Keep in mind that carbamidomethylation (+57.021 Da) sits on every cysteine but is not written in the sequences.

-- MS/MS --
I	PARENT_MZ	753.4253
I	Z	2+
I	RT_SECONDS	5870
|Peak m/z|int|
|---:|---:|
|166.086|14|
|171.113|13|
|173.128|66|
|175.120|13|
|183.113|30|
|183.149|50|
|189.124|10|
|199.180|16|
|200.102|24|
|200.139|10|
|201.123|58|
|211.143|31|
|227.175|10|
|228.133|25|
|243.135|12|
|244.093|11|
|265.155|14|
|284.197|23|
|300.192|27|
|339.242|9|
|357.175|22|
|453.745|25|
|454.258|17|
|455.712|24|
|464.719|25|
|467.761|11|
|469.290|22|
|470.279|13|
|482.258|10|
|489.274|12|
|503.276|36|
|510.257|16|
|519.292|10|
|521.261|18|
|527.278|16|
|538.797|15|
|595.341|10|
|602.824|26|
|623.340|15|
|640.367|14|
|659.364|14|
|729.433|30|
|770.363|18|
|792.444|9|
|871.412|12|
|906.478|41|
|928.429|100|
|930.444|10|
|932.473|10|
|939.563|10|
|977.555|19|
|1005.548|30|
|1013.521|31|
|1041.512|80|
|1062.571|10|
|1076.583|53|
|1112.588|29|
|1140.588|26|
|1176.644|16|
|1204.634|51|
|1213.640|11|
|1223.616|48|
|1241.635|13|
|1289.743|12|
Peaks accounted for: y2-H2O 171.113, y2 189.124, y3-H2O 284.197, b9^2 453.745, b5 469.290, b10^2 503.276, b11^2 538.797, b12^2 602.824, b13^2 659.364, b8 792.444, b9 906.478, a10 977.555, b10 1005.548, b11 1076.583, y11-NH3 1176.644, b12 1204.634
Peptide: AAIGRPPENVAQLLG
Estimated confidence: 0.99
Modified residues: none
Theoretical neutral mass: 1504.8362 Da
Mass error: -0.1 ppm
Share of listed intensity explained: 27%
Cleavages seen: 7 of 14
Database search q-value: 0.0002
From protein: Arsenate reductase (yfgD, Q1LHR8)
Protein's organism: Cupriavidus metallidurans
Residues the ladder does not order: A1-R5, P6-E8, L14-G15

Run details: organism=Cupriavidus metallidurans CH34. Recorded for this sample: medium: Tris-buffered mineral salt medium with sodium gluconate. For digestion, trypsin was used. Acquisition details: instrument Orbitrap Exploris 480, fragmentation HCD.